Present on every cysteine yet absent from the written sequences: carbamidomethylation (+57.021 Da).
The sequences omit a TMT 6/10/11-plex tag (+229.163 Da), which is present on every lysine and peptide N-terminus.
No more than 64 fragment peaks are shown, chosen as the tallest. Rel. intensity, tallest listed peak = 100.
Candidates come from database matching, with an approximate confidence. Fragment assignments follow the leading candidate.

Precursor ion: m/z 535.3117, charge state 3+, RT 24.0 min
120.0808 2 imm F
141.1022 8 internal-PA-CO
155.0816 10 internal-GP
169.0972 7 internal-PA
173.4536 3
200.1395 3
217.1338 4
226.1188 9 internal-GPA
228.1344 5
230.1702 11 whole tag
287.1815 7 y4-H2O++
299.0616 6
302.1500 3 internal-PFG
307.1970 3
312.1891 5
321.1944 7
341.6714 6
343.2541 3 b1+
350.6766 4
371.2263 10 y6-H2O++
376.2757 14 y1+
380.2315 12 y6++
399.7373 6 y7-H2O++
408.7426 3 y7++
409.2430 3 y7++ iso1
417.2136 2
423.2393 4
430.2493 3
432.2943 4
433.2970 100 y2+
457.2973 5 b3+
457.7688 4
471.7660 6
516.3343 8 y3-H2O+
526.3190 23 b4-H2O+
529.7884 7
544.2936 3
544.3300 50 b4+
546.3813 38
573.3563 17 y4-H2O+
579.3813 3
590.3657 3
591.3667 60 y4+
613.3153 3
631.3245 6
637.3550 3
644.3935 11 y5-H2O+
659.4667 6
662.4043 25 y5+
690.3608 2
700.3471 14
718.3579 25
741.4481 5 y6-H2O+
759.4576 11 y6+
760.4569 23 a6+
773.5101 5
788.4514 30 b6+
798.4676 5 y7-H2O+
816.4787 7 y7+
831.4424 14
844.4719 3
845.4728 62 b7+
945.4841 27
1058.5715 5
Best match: LGGSPFGPAGTGK, 99%
Chemical formula: C67[13C]8H120N16[15N]2O20; Calculated monoisotopic mass: 1602.9135 Da; Intensity explained: 70%; Backbone bonds with an ion: 9 of 12; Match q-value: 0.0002; Precursor neutral mass: 1602.913 Da

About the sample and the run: The biological material was derived from Homo sapiens. Proteolysis: trypsin. The mass spectrometer used was Orbitrap Fusion, with HCD as the fragmentation method.